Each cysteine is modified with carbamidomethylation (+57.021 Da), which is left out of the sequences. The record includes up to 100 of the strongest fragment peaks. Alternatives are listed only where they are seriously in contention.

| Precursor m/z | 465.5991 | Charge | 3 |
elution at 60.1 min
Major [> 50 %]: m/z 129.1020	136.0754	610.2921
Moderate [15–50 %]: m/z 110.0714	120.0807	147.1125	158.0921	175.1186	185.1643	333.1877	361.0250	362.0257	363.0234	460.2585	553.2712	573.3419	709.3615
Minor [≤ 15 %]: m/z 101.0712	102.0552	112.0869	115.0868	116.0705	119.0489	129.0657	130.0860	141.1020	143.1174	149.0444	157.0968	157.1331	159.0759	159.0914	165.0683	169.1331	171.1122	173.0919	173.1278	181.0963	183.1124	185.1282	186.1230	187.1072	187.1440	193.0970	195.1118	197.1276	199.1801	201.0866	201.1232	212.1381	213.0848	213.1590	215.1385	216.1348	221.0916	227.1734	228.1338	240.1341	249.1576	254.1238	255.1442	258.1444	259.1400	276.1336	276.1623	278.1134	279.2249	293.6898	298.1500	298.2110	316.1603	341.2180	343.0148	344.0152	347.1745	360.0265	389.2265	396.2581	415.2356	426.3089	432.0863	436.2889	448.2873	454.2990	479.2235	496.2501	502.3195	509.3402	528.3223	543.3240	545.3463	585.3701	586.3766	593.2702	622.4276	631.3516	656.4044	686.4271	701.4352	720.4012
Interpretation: M[Oxidation]KALILVGGYGTR
Estimated probability: 98%
Alternative assignments: n/a
Elemental formula: C62H107N17O17S | Theoretical neutral mass: 1393.7752 Da | Precursor mass error: +0.2 ppm | Matched intensity: 58% | Neutral mass: 1393.775 Da
Annotated peaks:
y6 610.2921
immonium Y 136.0754
int. VG-CO 129.1020
b5 573.3419
y1 175.1186
y7 709.3615
y3 333.1877
y5 553.2712
b4 460.2585
int. LV-CO 185.1643
y1-NH3 158.0921
b6 686.4271
int. ALI 298.2110
y3-NH3 316.1603
int. GY-CO 193.0970
y4 496.2501
b3 347.1745
int. LI-CO 199.1801
int. AL-CO 157.1331
int. AL 185.1282
a5 545.3463
y2-NH3 259.1400
b2 276.1336
b5-CH4SO 509.3402
int. VG 157.0968
int. LV 213.1590
y6-NH3 593.2702
y4-NH3 479.2235
b4-CH4SO 396.2581
immonium R-NH3 112.0869
int. KALI 426.3089
b6-CH4SO 622.4276
int. LI 227.1734
b2-CH4SO 212.1381
int. GT 159.0759
int. GY 221.0916
int. GGY 278.1134

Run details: Material from Homo sapiens was analysed. Sample details: strain: HUVEC (primary human umbilical vein endothelial cells); material: endothelial cells; treatment: interleukin 1-beta; extract: cytoplasmic fraction; method: Q Exactive, data-dependent acquisition, label-free. Enzyme used for proteolysis: trypsin. Fragmentation by HCD.